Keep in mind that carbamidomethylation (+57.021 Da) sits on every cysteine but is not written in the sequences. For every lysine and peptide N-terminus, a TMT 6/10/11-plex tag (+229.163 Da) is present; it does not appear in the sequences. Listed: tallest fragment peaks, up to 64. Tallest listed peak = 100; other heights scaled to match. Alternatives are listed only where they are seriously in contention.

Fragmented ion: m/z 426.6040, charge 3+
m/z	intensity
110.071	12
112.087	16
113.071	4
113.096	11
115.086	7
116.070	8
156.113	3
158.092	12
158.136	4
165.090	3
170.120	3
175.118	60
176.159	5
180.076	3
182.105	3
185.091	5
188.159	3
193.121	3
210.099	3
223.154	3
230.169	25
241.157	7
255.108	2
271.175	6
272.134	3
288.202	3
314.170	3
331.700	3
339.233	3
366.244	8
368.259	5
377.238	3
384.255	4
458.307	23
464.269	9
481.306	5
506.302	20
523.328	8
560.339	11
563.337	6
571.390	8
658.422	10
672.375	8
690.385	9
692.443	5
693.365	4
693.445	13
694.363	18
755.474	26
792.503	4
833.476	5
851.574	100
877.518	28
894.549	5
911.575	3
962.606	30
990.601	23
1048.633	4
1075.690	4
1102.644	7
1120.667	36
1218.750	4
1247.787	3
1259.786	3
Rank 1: HRPSIGLIR
Conf.: very strong
Modifications: only the fixed ones
Theoretical neutral mass: 1276.7931 Da
Mass error: -2.3 ppm
Bonds covered: 8 of 8
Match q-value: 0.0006
Measured neutral mass: 1276.790 Da
Order taken from the database: none
Interpreted peaks: 110.07 is imm H | 112.09 is imm R-NH3 | 158.09 is y1-NH3 | 175.12 is y1 | 230.17 is cleaved tag | 271.18 is y2-NH3 | 288.20 is y2 | 339.23 is a1 | 384.26 is y3-NH3 | 458.31 is y4 | 506.30 is b2-NH3 | 523.33 is b2 | 571.39 is y5 | 658.42 is y6 | 690.39 is b4-NH3 | 755.47 is y7 | 877.52 is b6 | 894.55 is y8-NH3 | 911.58 is y8 | 962.61 is a7 | 990.60 is b7

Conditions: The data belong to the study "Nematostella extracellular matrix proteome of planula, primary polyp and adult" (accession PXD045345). The biological source of the sample is Nematostella vectensis. Conditions of this sample: material: decellularized mesoglea (extracellular matrix). enzyme=trypsin. MS instrument: Q Exactive.